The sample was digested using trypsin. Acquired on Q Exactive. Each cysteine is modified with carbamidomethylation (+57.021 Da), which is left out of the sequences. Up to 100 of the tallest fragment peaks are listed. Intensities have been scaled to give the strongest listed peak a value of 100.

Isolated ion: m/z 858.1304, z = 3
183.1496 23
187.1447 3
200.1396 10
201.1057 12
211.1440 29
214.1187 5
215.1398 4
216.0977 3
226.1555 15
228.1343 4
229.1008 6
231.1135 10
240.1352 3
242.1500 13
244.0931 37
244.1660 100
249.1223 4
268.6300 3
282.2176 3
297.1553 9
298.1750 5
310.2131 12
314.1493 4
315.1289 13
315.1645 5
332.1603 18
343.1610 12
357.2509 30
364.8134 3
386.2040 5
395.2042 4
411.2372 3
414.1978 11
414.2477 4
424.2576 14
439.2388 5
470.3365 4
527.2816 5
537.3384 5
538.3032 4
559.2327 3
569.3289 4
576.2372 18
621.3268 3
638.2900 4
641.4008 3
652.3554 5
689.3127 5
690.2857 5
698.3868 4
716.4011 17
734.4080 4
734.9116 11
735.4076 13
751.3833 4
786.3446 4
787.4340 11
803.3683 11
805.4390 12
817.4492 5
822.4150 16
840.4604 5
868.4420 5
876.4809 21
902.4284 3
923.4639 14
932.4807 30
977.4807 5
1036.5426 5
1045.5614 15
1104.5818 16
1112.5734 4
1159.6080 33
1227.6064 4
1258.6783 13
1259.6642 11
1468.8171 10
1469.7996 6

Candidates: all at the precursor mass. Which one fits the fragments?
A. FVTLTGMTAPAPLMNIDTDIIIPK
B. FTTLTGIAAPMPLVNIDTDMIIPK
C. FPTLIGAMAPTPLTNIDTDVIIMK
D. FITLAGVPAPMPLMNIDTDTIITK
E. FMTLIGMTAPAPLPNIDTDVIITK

Answer: B

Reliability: high
Fragment assignments:
  244.1660 y2
  1159.6080 y10
  932.4807 y8
  357.2509 y3
  211.1440 internal PL
  183.1496 internal PL-CO
  876.4809 b9
  332.1603 b3-H2O
  716.4011 y6
  1104.5818 b11
  1045.5614 y9
  226.1555 y2-H2O
  424.2576 internal PLVN
  735.4076 y13++ 13C
  242.1500 internal GIA
  1258.6783 y11
  310.2131 internal PLV
  805.4390 b8
  343.1610 internal NID
  201.1057 internal PM-CO
  787.4340 b8-H2O
  734.9116 y13++
  200.1396 internal NI-CO
  231.1135 b2-H2O
  1468.8171 y13
  229.1008 internal PM
  817.4492 y7
  652.3554 internal PMPLVN
  214.1187 internal VN
  439.2388 internal PMPL
  537.3384 internal PLVNI
  734.4080 b7
  228.1343 internal NI
  215.1398 internal TL
  249.1223 b2
  698.3868 y6-H2O
  470.3365 y4
  240.1352 internal AAP
  621.3268 b6
  187.1447 internal TL-CO